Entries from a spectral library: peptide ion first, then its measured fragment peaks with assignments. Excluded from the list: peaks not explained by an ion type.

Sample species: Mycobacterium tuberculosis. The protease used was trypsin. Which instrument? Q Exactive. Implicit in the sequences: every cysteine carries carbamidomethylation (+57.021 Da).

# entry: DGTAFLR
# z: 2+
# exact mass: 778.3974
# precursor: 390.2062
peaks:
- [112.088] 8 (imm. R-NH3)
- [120.082] 34 (imm. F)
- [145.060] 13 (a2)
- [145.098] 12 (int(TA-CO))
- [155.082] 9 (int(TA-H2O))
- [158.092] 18 (y1-NH3)
- [159.076] 7 (int(GT))
- [173.057] 13 (b2)
- [173.093] 8 (int(TA))
- [175.119] 100 (y1)
- [191.119] 8 (int(AF-CO))
- [219.113] 7 (int(AF))
- [256.093] 16 (b3-H2O)
- [271.177] 13 (y2-NH3)
- [288.202] 39 (y2)
- [323.688] 6 (y6-H2O++)
- [327.129] 7 (b4-H2O)
- [435.270] 96 (y3)
- [506.309] 89 (y4)
- [607.350] 13 (y5)
Estimated probability: 0.99

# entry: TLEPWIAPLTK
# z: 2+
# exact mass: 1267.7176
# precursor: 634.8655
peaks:
- [129.101] 7 (y1-H2O)
- [159.091] 10 (imm. W)
- [187.143] 100 (a2)
- [215.139] 46 (b2)
- [248.160] 13 (y2)
- [256.146] 14 (int(PW-CO))
- [284.136] 23 (int(PW))
- [397.226] 9 (int(PWI))
- [458.294] 49 (y4)
- [529.336] 26 (y5)
- [642.414] 20 (y6)
- [828.509] 11 (y7)
- [925.553] 23 (y8)
Estimated probability: 0.99